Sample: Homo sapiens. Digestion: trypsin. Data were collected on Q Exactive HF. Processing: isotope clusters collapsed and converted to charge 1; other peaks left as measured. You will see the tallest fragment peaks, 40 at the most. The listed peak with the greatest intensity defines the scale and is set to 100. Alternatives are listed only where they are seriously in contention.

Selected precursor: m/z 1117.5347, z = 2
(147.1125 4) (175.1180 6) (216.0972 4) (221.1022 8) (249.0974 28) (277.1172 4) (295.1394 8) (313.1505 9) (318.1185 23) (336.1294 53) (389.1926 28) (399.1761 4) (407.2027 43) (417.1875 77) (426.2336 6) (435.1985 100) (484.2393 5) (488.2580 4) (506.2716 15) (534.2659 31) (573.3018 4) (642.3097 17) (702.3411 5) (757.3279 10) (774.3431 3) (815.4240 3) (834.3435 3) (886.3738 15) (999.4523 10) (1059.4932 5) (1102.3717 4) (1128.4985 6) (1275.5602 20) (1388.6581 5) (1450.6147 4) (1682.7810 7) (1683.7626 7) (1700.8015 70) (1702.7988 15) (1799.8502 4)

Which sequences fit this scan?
{"(pyro)-QHSVVPSQIFELEDGTSSYK": 0.99}

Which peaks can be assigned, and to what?
435.1985 = b(4), 417.1875 = b(4)-H2O, 1700.8015 = y(15), 336.1294 = b(3), 407.2027 = a(4), 534.2659 = b(5), 249.0974 = b(2), 318.1185 = b(3)-H2O, 1275.5602 = y(11), 642.3097 = y(6), 886.3738 = y(8), 506.2716 = a(5), 757.3279 = y(7), 999.4523 = y(9), 313.1505 = internal-PSQ, 295.1394 = internal-PSQ-H2O, 221.1022 = a(2), 1682.7810 = y(15)-H2O, 1683.7626 = y(15)-NH3, 426.2336 = internal-PSQI, 1128.4985 = y(10), 1388.6581 = y(12), 484.2393 = y(4), 702.3411 = internal-PSQIFE, 216.0972 = internal-SQ, 1799.8502 = y(16), 147.1125 = y(1), 573.3018 = internal-PSQIF, 277.1172 = internal-FE